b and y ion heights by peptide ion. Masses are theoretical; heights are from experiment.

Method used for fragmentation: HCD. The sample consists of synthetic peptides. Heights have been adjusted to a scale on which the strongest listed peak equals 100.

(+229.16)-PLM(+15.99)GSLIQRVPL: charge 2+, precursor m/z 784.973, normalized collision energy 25
229.1547 ... 21 y2
328.2231 ... 3 y3
440.3070 ... 8 b2
484.3242 ... 5 y4
587.3424 ... 7 b3
612.3828 ... 6 y5
621.3655 ... 31 b9^2
621.8655 ... 12 y11^2
670.8997 ... 100 b10^2
719.4261 ... 8 b11^2
725.4669 ... 3 y6
731.3959 ... 3 b5
844.4800 ... 5 b6
957.5640 ... 8 b7
982.6044 ... 8 y9
1085.6227 ... 3 b8
1340.7921 ... 7 b10

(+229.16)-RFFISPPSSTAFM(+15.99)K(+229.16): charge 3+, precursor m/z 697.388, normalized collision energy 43
193.6393 ... 20 b1^2
267.1735 ... 20 b2^2
335.6934 ... 7 y3^2
340.7077 ... 46 b3^2
376.2757 ... 100 y1
386.2713 ... 34 b1
397.2498 ... 16 b4^2
440.7657 ... 36 b5^2
489.2921 ... 47 b6^2
523.3112 ... 24 y2
533.3397 ... 11 b2
537.8185 ... 23 b7^2
581.3345 ... 23 b8^2
624.8505 ... 15 b9^2
670.3796 ... 12 y3
675.3744 ... 11 b10^2
680.4081 ... 36 b3
710.8929 ... 4 b11^2
741.4167 ... 4 y4
793.4922 ... 16 b4
880.5242 ... 26 b5
1161.6617 ... 3 b8

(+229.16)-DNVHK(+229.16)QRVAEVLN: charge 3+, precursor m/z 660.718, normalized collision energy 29
133.0608 ... 100 y1
246.1448 ... 37 y2
345.1971 ... 50 b1
526.8163 ... 12 b5^2
558.3085 ... 12 b3
818.4702 ... 100 b10^2
868.0044 ... 87 b11^2
924.5464 ... 50 b12^2

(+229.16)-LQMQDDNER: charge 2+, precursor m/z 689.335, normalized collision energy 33
175.1190 ... 54 y1
304.1616 ... 7 y2
343.2543 ... 47 b1
418.2045 ... 100 y3
471.3128 ... 48 b2
533.2314 ... 71 y4
602.3533 ... 25 b3
648.2584 ... 9 y5
730.4119 ... 25 b4
776.3170 ... 10 y6
845.4388 ... 60 b5
907.3574 ... 22 y7
960.4658 ... 72 b6
1035.4160 ... 34 y8
1074.5087 ... 16 b7
1203.5513 ... 26 b8